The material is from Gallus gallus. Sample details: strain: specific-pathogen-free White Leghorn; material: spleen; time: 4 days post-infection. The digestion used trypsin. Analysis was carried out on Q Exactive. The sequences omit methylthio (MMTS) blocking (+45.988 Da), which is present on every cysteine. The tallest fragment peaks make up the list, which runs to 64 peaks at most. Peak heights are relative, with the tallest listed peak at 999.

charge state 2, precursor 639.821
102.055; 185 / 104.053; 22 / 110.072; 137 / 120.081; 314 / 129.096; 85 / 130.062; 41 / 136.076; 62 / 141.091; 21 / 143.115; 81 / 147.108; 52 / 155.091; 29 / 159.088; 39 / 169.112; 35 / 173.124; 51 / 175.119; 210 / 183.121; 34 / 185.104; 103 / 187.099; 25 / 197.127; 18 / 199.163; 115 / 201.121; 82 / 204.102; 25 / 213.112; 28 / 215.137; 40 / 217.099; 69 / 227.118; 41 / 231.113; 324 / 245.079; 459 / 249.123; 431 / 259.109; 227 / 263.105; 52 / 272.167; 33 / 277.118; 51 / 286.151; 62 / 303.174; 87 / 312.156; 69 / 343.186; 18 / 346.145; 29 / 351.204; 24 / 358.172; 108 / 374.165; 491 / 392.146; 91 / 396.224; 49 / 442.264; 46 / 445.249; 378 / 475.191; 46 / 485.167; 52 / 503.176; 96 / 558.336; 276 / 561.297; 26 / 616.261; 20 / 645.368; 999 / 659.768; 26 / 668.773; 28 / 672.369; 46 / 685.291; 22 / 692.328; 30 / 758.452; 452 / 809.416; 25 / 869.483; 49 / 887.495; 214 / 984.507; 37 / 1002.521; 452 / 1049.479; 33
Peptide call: EFDELSLAAQR (very high)
Molecular formula: C55H87N15O20; Matched intensity: 65%; Backbone bonds with an ion: 8 of 10; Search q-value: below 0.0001; Protein: Sarcoplasmic/endoplasmic reticulum calcium ATPase 2 (ATP2A2, Q03669); Protein's organism: Gallus gallus; Residues whose order the peaks leave open: E1-F2
Peak identities: 645.37 y6, 245.08 int(DE), 758.45 y7, 1002.52 y9, 249.12 a2, 445.25 y4, 120.08 immonium F, 558.34 y5, 259.11 b2-H2O, 887.50 y8, 175.12 y1, 102.06 a1, 503.18 b4-H2O, 392.15 b3, 303.17 y2, 286.15 y2-NH3, 263.11 int(FD), 277.12 b2, 869.48 y8-H2O, 984.51 y9-H2O, 616.26 b5-H2O